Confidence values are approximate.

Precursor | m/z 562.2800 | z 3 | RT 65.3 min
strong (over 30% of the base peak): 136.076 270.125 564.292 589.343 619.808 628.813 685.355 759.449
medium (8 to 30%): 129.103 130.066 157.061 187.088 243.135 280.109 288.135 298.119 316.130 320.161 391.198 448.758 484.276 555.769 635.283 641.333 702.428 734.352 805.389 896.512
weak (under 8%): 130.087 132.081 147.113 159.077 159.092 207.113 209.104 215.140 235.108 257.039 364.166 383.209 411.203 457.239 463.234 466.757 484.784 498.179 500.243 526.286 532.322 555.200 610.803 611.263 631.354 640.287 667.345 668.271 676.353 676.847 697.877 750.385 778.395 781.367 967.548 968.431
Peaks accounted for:
y1	147.113
y5	532.322
y6	589.343
y7	702.428
y8	759.449
y9	896.512
y9^2	448.758
y10	967.548
y10^2	484.276
y11^2	564.292
y12^2	628.813
y13^2	685.355
y13^3	457.239
y14^2	778.395
b2	316.130
b13^2	734.352
y1-H2O	129.103
y1-NH3	130.087
y12-H2O^2	619.808
y13-H2O^2	676.353
y13-NH3^2	676.847
b2-H2O	298.119
b3-H2O	411.203
a2	288.135
internal GT	159.077
internal AH	209.104
internal IE-CO	215.140
internal IE	243.135
internal EC[Carbamidomethyl]AH	498.179
Imm-W	159.092
First choice: EWIEC[Carbamidomethyl]AHGIGGTRAK
Estimated probability: 0.99
PTMs: carbamidomethylation on C5
Calculated mass: 1683.8151 Da
Precursor mass error: +1.8 ppm
Cleavages seen: 12 of 14
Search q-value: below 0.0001
Source protein: NADH dehydrogenase [ubiquinone] iron-sulfur protein 5 (Ndufs5, Q99LY9)
Residues: 39-53
Species: Mus musculus
Observed mass: 1683.818 Da

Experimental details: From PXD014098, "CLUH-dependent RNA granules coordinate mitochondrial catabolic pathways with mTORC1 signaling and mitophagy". Biological source: Mus musculus. Protease for the digest: trypsin. Instrument: Q Exactive, HCD.